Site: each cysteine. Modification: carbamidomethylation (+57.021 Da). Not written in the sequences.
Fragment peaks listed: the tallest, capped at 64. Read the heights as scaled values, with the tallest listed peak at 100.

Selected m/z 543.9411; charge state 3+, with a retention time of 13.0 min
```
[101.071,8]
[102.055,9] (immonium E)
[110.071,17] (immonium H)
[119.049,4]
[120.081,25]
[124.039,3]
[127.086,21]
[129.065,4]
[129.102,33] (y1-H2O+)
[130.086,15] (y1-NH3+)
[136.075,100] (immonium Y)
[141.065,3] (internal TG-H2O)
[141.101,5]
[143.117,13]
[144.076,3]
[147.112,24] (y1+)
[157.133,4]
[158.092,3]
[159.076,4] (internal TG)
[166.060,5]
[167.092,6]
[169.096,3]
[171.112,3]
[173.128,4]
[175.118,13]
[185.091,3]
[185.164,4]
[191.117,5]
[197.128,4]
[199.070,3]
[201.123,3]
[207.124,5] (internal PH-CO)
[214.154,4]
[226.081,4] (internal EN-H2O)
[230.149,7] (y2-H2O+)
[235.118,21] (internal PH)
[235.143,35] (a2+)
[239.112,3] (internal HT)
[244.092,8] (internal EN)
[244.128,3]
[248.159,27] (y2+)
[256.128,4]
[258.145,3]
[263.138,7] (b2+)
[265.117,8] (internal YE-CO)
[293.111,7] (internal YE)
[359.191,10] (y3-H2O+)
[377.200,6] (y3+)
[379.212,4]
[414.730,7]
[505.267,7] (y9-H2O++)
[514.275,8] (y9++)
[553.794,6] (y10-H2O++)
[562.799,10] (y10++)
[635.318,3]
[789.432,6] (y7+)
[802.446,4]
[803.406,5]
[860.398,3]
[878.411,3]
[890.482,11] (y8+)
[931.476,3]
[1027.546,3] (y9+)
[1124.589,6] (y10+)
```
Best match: VYENPHTGELIETK, 0.99
Matched intensity: 68% | Bonds covered: 8 of 13 | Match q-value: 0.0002 | Precursor neutral mass: 1628.801 Da | Stretches of unproven order: V1-Y2, E3-N4, G8-I11

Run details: Cleavage enzyme: trypsin. These are HCD spectra acquired on Q Exactive HF.